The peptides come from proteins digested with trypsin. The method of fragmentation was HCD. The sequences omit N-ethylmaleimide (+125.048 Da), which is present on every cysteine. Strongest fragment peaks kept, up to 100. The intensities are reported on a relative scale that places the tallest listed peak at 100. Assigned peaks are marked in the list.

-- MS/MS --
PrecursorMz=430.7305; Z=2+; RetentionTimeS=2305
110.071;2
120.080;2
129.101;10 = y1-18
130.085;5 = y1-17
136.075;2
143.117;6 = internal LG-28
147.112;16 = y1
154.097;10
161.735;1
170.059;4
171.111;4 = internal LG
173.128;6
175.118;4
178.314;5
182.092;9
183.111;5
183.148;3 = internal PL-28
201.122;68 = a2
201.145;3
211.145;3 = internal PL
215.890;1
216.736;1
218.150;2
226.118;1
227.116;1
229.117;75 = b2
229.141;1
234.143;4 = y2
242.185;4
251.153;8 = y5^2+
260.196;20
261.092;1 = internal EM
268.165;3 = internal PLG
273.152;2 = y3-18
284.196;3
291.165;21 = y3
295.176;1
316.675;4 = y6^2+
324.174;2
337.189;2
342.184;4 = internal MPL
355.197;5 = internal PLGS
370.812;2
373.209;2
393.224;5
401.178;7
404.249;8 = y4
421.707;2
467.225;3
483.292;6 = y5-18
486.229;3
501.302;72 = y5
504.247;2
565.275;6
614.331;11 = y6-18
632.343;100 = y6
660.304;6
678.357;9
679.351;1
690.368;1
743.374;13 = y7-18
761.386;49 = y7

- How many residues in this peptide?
  Length: 8 residues.

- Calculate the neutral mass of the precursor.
  859.446 Da, from (m/z − 1.00728) × 2.

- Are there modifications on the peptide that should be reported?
  No modification to report.

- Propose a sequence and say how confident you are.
  VEMPLGSK
Confidence: 99%

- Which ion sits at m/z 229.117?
  That's b2 at m/z 229.117, in other words the first 2 residues (VE), charge 1+.

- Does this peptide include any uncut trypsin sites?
  Missed sites: 0.

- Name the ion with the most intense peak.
  m/z 632.343 is assigned as y6, that is, the last 6 residues (MPLGSK), charge 1+.